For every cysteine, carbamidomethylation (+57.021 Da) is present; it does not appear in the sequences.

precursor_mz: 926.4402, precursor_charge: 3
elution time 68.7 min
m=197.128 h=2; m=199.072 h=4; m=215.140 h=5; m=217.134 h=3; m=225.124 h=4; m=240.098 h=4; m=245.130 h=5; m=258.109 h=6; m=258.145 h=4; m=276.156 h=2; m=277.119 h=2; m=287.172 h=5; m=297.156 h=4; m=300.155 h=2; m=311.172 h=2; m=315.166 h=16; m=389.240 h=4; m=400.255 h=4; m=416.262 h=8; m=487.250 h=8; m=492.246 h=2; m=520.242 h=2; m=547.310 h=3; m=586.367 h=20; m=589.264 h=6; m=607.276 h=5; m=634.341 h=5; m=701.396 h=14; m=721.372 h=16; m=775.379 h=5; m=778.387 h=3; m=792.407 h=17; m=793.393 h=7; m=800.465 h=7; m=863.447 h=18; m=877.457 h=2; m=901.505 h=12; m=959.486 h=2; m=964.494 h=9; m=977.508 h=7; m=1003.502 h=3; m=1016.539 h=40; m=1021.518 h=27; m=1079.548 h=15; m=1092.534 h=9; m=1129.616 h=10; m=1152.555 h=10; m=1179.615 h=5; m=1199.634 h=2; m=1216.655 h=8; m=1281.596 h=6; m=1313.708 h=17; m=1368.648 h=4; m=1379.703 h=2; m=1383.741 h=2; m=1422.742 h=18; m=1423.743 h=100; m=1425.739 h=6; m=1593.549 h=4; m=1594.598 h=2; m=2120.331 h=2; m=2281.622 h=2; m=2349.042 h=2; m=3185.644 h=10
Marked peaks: 258.145 b2, 276.156 y2, 300.155 internal ALD, 389.240 y3, 547.310 y5, 634.341 y6, 721.372 y7, 775.379 b6-H2O, 792.407 y8, 793.393 b6, 863.447 y9, 964.494 y10, 977.508 b8, 1003.502 y11-H2O, 1021.518 y11, 1092.534 b9, 1152.555 y12, 1281.596 y13, 1368.648 b11
Hits:
1) EKLCYVALDFEQEMGTAASSSALEK, 0.99
Molecular formula: C119H189N29O43S2
Matched intensity: 28%
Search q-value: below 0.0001
Neutral mass: 2776.299 Da
Order not fixed by the main ion series: E1-K2, L3-V6, A7-L8, F10-E11, S21-A22, E24-K25
Apparently also in the isolation window: SVGAIPFVTTVTTQLCR (2+, m/z 925.50): 315.166 b4, 778.387 y6, 877.457 y7, 1079.548 y9, 1422.742 y12

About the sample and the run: Origin (species): Schistosoma mansoni. The sample: material: esophageal fragment; time: adult, 45 days after mouse infection. Proteolysis: trypsin.